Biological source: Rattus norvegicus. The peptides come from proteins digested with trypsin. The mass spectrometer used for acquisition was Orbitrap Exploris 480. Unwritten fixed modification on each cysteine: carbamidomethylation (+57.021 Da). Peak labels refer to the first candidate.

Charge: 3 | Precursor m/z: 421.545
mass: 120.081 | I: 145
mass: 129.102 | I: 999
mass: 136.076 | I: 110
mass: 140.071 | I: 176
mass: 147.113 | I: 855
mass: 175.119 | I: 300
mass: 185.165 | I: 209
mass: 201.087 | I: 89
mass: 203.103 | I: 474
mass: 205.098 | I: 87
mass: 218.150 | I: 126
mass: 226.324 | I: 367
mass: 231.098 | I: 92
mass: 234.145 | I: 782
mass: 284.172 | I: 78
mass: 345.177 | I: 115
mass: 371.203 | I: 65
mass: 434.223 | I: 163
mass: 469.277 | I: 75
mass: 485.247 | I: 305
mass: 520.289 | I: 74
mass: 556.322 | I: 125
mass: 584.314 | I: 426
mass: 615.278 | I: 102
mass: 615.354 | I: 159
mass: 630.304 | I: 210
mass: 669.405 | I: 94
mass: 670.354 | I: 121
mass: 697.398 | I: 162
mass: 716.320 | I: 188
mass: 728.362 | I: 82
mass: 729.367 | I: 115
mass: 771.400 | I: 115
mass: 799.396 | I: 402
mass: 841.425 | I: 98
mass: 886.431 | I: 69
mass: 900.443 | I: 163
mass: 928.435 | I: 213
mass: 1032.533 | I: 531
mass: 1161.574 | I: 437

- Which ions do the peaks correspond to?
  147.113 [y1], 234.145 [y2], 434.223 [y4], 1032.533 [y9], 1161.574 [y10], 231.098 [b2], 716.320 [b6], 900.443 [b8], 129.102 [y1-H2O], 345.177 [y3-H2O], 203.103 [a2], 201.087 [int AE]

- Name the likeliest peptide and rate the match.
  TEERAELAESK
Estimated confidence: 0.99
Alternative assignments: nothing close

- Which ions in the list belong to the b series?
  b2, b6 and b8.